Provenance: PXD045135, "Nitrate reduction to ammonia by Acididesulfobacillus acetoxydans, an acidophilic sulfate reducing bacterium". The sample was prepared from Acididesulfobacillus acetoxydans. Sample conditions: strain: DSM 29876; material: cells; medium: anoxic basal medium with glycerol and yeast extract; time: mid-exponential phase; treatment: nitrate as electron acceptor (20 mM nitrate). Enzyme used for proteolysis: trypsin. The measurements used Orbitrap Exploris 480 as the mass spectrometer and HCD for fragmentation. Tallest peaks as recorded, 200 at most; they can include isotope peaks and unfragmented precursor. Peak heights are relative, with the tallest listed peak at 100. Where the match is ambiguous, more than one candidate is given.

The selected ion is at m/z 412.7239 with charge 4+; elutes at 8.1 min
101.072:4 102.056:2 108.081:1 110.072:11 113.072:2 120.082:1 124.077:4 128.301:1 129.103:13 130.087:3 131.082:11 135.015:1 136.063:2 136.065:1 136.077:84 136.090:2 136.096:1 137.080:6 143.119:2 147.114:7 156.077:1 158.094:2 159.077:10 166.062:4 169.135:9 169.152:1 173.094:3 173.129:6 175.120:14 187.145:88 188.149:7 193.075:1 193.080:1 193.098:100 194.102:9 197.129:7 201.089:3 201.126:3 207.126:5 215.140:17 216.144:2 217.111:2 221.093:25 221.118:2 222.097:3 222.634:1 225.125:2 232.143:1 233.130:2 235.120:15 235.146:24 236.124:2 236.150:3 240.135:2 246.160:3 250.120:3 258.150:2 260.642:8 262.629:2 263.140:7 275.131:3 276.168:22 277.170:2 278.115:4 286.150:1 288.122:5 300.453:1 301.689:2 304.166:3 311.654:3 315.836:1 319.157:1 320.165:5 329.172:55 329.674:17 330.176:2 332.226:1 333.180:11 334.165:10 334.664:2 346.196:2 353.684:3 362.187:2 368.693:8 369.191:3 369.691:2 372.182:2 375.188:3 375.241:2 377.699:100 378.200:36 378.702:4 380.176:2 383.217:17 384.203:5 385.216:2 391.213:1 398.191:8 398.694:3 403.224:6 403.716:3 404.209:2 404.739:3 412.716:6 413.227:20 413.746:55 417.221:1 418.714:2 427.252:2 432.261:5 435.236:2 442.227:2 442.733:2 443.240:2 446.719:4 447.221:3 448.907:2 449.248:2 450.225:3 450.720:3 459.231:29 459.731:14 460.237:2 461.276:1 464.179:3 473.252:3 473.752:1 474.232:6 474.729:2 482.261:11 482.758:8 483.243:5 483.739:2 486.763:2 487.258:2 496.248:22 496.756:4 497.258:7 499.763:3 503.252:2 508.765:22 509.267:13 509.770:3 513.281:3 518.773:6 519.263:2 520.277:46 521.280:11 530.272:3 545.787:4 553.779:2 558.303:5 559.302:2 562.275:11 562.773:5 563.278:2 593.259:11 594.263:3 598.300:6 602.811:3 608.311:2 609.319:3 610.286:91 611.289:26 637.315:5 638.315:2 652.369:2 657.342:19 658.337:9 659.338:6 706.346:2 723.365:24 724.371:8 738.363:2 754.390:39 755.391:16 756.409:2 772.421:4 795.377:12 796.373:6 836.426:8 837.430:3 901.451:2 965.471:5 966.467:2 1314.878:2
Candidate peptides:
1) GTVDREHPVVNS(-h2o)VTR 40%
2) other 60%
Measured neutral mass: 1646.866 Da
Peak identities: 276.17 is y2; 496.25 is b9++; 175.12 is y1; 795.38 is b7; 110.07 is imm(H); 131.08 is a2; 159.08 is b2; 398.19 is b7++; 558.30 is y5; 637.32 is b12++; 446.72 is b8++; 545.79 is b10++; 398.69 is b7++ isotope; 447.22 is b8++ isotope; 602.81 is b11++; 158.09 is y1-NH3; 559.30 is y5 isotope; 240.14 is b3-H2O; 102.06 is imm(E); 427.25 is y8++; 277.17 is y2 isotope; 258.15 is b3; 375.24 is y3; 222.63 is y4++